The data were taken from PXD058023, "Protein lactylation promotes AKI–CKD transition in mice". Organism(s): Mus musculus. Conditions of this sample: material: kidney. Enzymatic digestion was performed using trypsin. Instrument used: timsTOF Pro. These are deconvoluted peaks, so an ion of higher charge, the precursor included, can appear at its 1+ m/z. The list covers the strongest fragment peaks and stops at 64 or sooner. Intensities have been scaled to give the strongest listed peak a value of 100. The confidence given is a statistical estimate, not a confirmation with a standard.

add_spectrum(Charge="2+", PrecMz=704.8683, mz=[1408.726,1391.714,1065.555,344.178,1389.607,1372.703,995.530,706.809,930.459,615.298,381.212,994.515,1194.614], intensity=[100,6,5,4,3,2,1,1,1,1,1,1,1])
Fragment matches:
m/z 381.212: y3
m/z 994.515: y9
m/z 1065.555: y10
m/z 1194.614: y11
m/z 344.178: b2
m/z 615.298: b5
m/z 1408.726: parent
Best match: K[hydroxyisobutyryl]EAAENSLVAYK
Conf.: 0.40
Neutral mass: 1407.722 Da